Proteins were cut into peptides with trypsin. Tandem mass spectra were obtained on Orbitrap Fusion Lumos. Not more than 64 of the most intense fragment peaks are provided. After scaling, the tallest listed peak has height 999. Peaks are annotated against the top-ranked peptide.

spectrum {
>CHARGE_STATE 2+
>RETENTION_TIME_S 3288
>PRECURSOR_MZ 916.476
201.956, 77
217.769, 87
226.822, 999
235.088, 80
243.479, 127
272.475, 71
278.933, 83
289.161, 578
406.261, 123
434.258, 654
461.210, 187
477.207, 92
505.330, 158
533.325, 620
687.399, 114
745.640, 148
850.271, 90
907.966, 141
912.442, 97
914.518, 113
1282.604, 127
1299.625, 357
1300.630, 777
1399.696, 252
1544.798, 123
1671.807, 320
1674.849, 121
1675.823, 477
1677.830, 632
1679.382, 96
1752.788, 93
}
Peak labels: {"289.161": "y2", "461.210": "y4", "1299.625": "y12", "434.258": "b1", "533.325": "b2", "687.399": "b4", "914.518": "b6", "1282.604": "y12-NH3", "406.261": "a1", "505.330": "a2", "907.966": "p-NH3(2+)"}
Assignment: [TMTpro]-EVPGVQLTNEGDNR
Confidence in the match: very likely, 90%
Alternatives: none
Mods: a TMTpro tag on the N-terminus; Intensity explained: 40%; Backbone bonds with an ion: 6 of 13; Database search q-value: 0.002